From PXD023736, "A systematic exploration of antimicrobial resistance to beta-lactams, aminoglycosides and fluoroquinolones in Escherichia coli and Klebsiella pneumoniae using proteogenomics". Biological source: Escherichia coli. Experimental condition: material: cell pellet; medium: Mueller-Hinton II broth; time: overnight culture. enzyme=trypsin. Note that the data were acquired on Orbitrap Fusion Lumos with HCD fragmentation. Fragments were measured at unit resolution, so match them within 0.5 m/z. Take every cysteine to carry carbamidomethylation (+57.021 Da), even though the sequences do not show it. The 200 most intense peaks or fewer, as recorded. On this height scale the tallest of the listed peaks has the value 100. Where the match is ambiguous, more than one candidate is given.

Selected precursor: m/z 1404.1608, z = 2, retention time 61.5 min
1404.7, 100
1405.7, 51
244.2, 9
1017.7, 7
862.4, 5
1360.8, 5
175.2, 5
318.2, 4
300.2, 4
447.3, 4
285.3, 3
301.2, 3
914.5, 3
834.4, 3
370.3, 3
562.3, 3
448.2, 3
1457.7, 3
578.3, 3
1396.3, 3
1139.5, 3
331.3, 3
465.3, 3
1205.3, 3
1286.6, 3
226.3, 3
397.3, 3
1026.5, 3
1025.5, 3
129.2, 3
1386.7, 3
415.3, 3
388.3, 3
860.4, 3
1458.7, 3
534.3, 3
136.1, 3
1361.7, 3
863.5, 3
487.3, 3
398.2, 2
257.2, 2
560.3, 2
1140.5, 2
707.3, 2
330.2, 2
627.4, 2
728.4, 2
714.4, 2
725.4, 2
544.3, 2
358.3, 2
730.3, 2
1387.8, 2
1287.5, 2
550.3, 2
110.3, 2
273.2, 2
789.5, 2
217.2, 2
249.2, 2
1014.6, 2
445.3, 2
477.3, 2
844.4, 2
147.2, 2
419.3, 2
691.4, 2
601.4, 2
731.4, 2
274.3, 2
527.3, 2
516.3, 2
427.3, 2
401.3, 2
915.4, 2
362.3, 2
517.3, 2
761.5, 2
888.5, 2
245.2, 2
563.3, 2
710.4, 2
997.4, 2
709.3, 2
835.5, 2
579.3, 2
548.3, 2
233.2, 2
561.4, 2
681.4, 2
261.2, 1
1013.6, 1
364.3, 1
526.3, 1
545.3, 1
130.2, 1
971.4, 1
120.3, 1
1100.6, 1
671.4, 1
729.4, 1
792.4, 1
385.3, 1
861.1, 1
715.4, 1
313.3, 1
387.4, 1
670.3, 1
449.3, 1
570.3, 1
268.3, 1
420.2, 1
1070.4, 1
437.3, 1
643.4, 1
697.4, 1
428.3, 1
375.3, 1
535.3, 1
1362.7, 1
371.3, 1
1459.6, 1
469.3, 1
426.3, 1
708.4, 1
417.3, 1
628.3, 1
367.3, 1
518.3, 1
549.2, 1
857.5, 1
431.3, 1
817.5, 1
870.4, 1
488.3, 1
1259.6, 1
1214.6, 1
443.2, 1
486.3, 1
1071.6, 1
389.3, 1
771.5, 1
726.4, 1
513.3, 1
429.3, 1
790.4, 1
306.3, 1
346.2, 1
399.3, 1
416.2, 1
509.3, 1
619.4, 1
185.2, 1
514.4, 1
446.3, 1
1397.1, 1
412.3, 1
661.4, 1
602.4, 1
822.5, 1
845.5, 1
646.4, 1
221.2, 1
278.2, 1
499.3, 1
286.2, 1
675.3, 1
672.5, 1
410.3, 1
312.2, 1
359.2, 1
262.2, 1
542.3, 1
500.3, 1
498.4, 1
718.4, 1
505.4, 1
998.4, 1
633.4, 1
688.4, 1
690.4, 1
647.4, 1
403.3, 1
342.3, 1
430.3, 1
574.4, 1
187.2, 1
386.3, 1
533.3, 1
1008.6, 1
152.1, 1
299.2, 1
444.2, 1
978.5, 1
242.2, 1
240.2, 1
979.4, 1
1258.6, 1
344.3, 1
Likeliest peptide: TDTFLFHYNFPPYSVGETGM(ox)VGSPK
Confidence: 0.98
Monoisotopic mass: 2806.2949 Da; Share of listed intensity explained: 18%; Bonds covered: 17 of 24; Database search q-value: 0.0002; Protein match: Polyribonucleotide nucleotidyltransferase (pnp, Q8X9M3); Protein positions: 373-397; Precursor neutral mass: 2806.307 Da
Fragment annotation:
244.2,y2
862.4,b7
318.2,b3
300.2,b3-H2O
447.3,b4-H2O
578.3,b5
1139.5,b9
331.3,y3
465.3,b4
1286.6,b10
226.3,y2-H2O
1025.5,b8
129.2,y1-H2O
388.3,y4
136.1,immonium Y
863.5,b7 iso1
487.3,y5
560.3,b5-H2O
1140.5,b9 iso1
707.3,b6-H2O
725.4,b6
1287.5,b10 iso1
550.3,a5
217.2,b2
844.4,b7-H2O
147.2,y1
691.4,y7
792.4,y8
437.3,a4
697.4,a6
469.3,y5-H2O
708.4,b6-H2O iso1
488.3,y5 iso1
726.4,b6 iso1
845.5,b7-H2O iso1
978.5,y10